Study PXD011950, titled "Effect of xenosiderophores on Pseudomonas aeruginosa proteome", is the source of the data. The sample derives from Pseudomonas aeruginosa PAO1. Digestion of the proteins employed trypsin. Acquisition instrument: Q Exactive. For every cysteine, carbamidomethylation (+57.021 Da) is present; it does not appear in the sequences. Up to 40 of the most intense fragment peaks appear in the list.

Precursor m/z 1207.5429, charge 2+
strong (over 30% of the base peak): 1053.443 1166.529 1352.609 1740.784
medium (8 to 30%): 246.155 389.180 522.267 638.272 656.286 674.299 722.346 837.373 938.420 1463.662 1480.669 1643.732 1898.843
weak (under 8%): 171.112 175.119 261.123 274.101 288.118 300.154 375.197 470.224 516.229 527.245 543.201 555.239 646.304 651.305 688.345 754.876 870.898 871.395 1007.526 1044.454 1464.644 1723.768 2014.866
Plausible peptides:
* LGETDGTPYQWLDTDAEFEAR - 0.99
Modified residues: none
Formula: C106H152N26O39
Precursor mass error: +0.1 ppm
Intensity explained: 89%
Backbone bonds with an ion: 17 of 20
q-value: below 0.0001
From protein: Probable non-ribosomal peptide synthetase (PA3327, Q9HYR8)
Location: 64-84
Protein's organism: Pseudomonas aeruginosa
Order not shown by the fragments: L1-G2, T4-D5, G6-T7
Fragment assignments: 175.12: y1; 246.16: y2; 375.20: y3; 522.27: y4; 651.31: y5; 722.35: y6; 837.37: y7; 938.42: y8; 1053.44: y9; 1166.53: y10; 1352.61: y11; 1480.67: y12; 1643.73: y13; 1740.78: y14; 870.90: y14++; 1898.84: y16; 171.11: b2; 300.15: b3; 516.23: b5; 674.30: b7; 1723.77: y14-NH3; 555.24: b6-H2O; 656.29: b7-H2O; 1044.45: b10-H2O; 646.30: a7; 261.12: internal PY; 274.10: internal TDG; 288.12: internal GET; 389.18: internal PYQ; 688.35: internal PYQWL; 871.40: y14++ isotope